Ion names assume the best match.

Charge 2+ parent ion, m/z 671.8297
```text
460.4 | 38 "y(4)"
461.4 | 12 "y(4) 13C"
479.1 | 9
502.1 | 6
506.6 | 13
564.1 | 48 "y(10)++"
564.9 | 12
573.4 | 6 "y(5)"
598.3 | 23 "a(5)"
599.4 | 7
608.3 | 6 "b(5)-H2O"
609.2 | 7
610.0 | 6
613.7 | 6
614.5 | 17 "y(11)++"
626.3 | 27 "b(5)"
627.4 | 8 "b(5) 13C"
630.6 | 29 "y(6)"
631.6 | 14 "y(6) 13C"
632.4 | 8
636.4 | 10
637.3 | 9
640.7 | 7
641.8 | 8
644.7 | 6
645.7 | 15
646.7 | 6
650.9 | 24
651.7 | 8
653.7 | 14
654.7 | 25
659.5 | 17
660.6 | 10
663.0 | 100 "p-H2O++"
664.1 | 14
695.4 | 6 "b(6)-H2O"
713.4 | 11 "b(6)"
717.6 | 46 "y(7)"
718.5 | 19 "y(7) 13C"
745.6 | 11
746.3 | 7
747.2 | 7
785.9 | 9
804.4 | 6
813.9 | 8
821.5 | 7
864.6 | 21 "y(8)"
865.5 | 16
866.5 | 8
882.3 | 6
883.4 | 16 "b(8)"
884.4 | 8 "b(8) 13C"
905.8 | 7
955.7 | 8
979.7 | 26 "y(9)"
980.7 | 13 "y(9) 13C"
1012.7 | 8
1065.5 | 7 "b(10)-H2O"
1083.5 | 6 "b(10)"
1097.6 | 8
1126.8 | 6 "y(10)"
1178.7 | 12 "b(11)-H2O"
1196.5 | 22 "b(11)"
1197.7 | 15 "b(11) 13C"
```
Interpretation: DTM(+15.99)DFSGLSLIK, probability 0.99
Elemental formula: C58H95N13O21S
Calculated mass: 1341.6486 Da
Bond coverage: 10 of 11
Protein: Huntingtin-interacting protein 1-related protein (Hip1r, Q9JKY5)
Taxon: Mus musculus
Neutral mass: 1341.645 Da

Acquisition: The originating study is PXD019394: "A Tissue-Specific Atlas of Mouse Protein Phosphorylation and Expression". Organism: Mus musculus. Recorded for this sample: run type: fraction series; material: brain; extract: whole proteome, in-gel tryptic digest; fraction: 4. The peptides result from digestion with trypsin. For these measurements the instrument was LTQ Orbitrap and fragmentation was done by CID. Expect fragment mass errors of up to 0.5 m/z.